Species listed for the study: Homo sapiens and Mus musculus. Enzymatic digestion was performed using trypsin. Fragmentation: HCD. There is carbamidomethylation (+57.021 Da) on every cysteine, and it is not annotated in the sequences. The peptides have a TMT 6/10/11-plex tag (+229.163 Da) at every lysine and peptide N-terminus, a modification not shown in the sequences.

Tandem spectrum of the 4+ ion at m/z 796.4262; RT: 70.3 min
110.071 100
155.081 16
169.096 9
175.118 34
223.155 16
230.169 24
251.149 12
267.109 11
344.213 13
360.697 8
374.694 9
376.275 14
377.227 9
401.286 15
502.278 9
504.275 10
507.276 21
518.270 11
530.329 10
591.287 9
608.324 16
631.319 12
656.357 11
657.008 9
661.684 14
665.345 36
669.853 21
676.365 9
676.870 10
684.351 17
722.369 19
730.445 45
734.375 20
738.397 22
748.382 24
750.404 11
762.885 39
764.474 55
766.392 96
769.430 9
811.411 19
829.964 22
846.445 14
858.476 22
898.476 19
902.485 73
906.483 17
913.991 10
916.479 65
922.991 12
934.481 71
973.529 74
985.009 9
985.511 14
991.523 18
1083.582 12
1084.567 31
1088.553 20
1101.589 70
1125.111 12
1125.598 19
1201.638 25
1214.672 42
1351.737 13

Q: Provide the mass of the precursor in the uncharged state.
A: With 1.00728 as the proton mass, (m/z − 1.00728) × 4 = 3181.676 Da.

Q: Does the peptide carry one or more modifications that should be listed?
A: Negative.

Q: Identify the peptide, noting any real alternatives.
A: NYTGTPAPGLHEGPPLHIQAGDTVELLR
Match probability: 99%

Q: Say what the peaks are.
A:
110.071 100 immonium H
155.081 16 internal-PG
169.096 9 internal-PA
175.118 34 y(1)+
223.155 16 internal-LH-CO
230.169 24 whole tag
251.149 12 internal-LH
267.109 11 internal-HE
344.213 13 b(1)+
360.697 8 unassigned
374.694 9 unassigned
376.275 14 unassigned
377.227 9 unassigned
401.286 15 y(3)+
502.278 9 unassigned
504.275 10 unassigned
507.276 21 b(2)+
518.270 11 unassigned
530.329 10 y(4)+
591.287 9 internal-PGLHEG
608.324 16 b(3)+
631.319 12 unassigned
656.357 11 unassigned
657.008 9 b(17)+++
661.684 14 unassigned
665.345 36 b(4)+
669.853 21 b(11)++
676.365 9 y(12)++
676.870 10 y(12)++ isotope
684.351 17 unassigned
722.369 19 unassigned
730.445 45 y(6)+
734.375 20 b(12)++
738.397 22 a(5)+
748.382 24 b(5)-H2O+
750.404 11 y(21)+++
762.885 39 b(13)++
764.474 55 unassigned
766.392 96 b(5)+
769.430 9 unassigned
811.411 19 b(14)++
829.964 22 y(15)++
846.445 14 unassigned
858.476 22 y(16)++
898.476 19 unassigned
902.485 73 y(8)+
906.483 17 a(7)+
913.991 10 y(17)-H2O++
916.479 65 b(16)++
922.991 12 y(17)++
934.481 71 b(7)+
973.529 74 y(9)+
985.009 9 b(17)++
985.511 14 b(17)++ isotope
991.523 18 y(18)++
1083.582 12 y(10)-H2O+
1084.567 31 y(10)-NH3+
1088.553 20 b(9)+
1101.589 70 y(10)+
1125.111 12 y(21)++
1125.598 19 unassigned
1201.638 25 b(10)+
1214.672 42 y(11)+
1351.737 13 y(12)+

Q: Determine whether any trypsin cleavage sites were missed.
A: It has none.

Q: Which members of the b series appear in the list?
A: b1, b2, b3, b4, b5, b7, b9, b10, b11, b12, b13, b14, b16 and b17.